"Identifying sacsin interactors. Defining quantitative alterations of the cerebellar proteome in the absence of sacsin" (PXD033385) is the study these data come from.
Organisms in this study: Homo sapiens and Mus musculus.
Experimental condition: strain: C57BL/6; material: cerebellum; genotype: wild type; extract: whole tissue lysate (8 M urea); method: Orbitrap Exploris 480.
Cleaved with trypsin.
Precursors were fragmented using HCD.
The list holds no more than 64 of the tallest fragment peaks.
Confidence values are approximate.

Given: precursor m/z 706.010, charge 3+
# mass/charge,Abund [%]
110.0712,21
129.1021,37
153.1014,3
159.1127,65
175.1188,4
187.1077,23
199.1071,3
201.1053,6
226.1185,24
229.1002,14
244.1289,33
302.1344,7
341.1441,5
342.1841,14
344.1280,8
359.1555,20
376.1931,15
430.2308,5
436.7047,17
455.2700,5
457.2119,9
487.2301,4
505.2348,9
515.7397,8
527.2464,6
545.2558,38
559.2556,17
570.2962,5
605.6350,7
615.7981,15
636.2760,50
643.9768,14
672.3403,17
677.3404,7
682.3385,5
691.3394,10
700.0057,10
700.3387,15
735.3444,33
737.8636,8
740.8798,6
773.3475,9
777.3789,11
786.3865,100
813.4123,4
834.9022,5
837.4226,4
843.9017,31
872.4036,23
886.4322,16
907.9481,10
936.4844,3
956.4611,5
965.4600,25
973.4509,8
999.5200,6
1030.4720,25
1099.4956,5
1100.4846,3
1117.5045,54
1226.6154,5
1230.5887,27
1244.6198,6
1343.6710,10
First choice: SVDKDPMLLSGTHVMEGSGR, secure
Intensity explained: 91%
Cleavages seen: 16 of 19
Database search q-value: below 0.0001
Measured neutral mass: 2115.008 Da
Fragment ions:
786.3865: y15^2
159.1127: a2
1117.5045: y11
636.2760: y6
545.2558: b5
735.3444: y7
244.1289: int(DK)
843.9017: y16^2
1230.5887: y12
1030.4720: y10
965.4600: y18^2
872.4036: y8
187.1077: b2
110.0712: Imm-H
359.1555: int(DKD)
672.3403: y13^2
559.2556: y11^2
436.7047: y8^2
886.4322: b8
376.1931: y4
700.3387: precursor-NH3^3
615.7981: y12^2
229.1002: int(PM)
342.1841: int(PML)
643.9768: y18^3
777.3789: y15-H2O^2
1343.6710: y13
907.9481: y17^2
691.3394: b13^2
700.0057: precursor-H2O^3
505.2348: y5
773.3475: b7
457.2119: int(DPML)
344.1280: int(DPM)
973.4509: y9
515.7397: y10^2
737.8636: y14^2
605.6350: y17^3
302.1344: b3
527.2464: b5-H2O
201.1053: int(PM-CO)
999.5200: b9
740.8798: b14^2
1244.6198: b12
682.3385: b13-H2O^2
455.2700: int(PMLL)
1099.4956: y11-H2O
834.9022: y16-H2O^2
956.4611: y18-H2O^2
430.2308: b4
1226.6154: b12-H2O
487.2301: y9^2
175.1188: y1
1100.4846: y11-NH3